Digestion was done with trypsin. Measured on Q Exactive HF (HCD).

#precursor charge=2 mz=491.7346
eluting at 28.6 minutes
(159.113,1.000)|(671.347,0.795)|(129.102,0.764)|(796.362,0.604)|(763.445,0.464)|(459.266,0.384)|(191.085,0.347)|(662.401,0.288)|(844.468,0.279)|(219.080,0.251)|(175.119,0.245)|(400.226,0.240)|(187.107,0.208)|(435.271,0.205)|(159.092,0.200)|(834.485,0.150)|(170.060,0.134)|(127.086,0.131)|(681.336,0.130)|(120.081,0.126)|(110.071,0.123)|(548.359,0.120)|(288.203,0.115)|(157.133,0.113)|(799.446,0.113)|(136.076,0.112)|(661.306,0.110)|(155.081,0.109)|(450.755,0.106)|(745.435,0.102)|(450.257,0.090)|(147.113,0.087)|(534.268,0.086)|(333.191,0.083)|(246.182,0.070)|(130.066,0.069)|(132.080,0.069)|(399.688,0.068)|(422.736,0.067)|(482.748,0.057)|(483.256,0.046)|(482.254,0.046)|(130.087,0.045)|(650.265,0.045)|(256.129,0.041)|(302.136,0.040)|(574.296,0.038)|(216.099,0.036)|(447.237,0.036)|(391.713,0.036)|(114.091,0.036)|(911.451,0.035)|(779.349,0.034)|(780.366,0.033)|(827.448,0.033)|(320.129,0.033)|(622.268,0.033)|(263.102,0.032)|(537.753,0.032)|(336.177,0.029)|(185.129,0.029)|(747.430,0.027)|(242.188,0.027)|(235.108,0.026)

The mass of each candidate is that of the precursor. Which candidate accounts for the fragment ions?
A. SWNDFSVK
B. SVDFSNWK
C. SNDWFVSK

Answer: B
Matched ions (b and y): 3 for A, 8 for B and 2 for C.

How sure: secure
Peaks accounted for: a2+ = 159.113; y1-H2O+ = 129.102; y6+ = 796.362; b2+ = 187.107; immonium W = 159.092; y5+ = 681.336; immonium F = 120.081; y1+ = 147.113; y4+ = 534.268; y2+ = 333.191; y1-NH3+ = 130.087; b3+ = 302.136; y3+ = 447.237